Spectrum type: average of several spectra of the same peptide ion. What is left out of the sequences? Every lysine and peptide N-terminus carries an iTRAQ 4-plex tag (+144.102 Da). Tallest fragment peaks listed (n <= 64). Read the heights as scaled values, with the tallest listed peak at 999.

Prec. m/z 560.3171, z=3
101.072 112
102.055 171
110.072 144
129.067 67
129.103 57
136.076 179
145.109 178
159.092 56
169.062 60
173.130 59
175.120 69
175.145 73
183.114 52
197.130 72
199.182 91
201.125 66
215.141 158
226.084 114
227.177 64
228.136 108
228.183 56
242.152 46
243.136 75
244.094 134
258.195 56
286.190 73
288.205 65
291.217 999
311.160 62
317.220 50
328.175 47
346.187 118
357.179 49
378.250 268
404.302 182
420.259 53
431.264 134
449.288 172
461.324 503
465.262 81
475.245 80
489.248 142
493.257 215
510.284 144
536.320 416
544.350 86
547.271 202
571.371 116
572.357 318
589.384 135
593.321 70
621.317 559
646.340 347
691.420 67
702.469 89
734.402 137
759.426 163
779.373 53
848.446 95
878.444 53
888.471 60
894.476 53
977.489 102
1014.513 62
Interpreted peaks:
  291.217 y1
  621.317 b5
  461.324 y3
  572.357 y4-NH3
  493.257 b4
  404.302 y2
  145.109 whole tag
  102.055 immonium E
  215.141 int. EL-CO
  734.402 b6
  589.384 y4
  244.094 int. NE
  346.187 b3
  571.371 y4-H2O
  226.084 int. NE-H2O
  101.072 immonium Q
  228.136 int. LN
  977.489 b8
  848.446 b7
  702.469 y5
  465.262 a4
  475.245 b4-H2O
  243.136 int. EL
  593.321 a5
  357.179 int. LNE
  328.175 b3-H2O
  242.152 int. QL
Possible identities:
  GGSFQLNELQGLK (secure, 99%)
Modifications: only the fixed ones | Elemental formula: C69[13C]6H123N19[15N]2O22 | Calculated mass: 1677.9294 Da | Intensity explained: 56% | Cleavages seen: 10 of 12 | Order not shown by the fragments: G1-S3

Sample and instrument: Sample source (organism): Plasmodium falciparum. Precursor fragmentation: HCD.